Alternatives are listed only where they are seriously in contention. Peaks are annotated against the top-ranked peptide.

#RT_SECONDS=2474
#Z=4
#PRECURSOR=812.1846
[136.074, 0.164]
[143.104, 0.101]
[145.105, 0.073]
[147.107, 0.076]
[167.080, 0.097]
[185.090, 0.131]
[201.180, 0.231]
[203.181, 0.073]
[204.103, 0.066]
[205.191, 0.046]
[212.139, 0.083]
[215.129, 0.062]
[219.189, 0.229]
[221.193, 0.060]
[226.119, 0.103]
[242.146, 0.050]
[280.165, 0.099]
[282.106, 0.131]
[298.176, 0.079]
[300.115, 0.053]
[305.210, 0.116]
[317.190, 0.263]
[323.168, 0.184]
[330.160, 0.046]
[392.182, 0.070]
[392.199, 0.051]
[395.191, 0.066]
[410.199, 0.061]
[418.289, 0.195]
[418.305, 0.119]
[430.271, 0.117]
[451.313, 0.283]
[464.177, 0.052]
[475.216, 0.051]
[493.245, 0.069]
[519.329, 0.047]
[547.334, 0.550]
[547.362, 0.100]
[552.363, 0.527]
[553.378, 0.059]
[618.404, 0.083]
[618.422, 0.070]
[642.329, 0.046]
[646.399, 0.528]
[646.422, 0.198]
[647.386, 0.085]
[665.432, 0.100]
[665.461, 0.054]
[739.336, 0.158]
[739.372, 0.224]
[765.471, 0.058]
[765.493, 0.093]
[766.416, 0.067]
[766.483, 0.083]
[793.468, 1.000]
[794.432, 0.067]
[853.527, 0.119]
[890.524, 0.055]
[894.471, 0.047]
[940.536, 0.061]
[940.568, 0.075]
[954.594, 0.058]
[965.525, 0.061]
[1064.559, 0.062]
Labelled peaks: immonium Y = 136.074 | internal PS-H2O = 167.080 | internal PS = 185.090 | internal PSI-H2O = 280.165 | internal DPS-H2O = 282.106 | internal PSI = 298.176 | internal DPS = 300.115 | cleaved tag = 305.210 | internal PPQ = 323.168 | internal TLD = 330.160 | internal PPQS = 410.199 | b1 = 418.289 | y1 = 451.313 | internal YGDQ = 464.177 | b2 = 547.334 | y2 = 552.363 | a3 = 618.422 | b3 = 646.399 | y3 = 665.461 | a4 = 765.471 | y4 = 766.483 | b4 = 793.468 | y5 = 853.527 | b5 = 890.524
Match: (itraq8)-LEVFPPQSTLDPSIYGDQTSTITK(itraq8)
ID confidence: very likely
Formula: C132[13C]14H233N33[15N]2O47; Intensity explained: 56%; Bond coverage: 10 of 23; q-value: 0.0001; Residues whose order the peaks leave open: P6-T19

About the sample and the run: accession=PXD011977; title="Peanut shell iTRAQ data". organism=Arachis hypogaea. The sample: run type: fraction series; material: shell; extract: high-pH reversed-phase peptide fraction; itraq channels: mixed treatment conditions. Proteolysis: trypsin. Mass spectrometer used: TripleTOF 5600.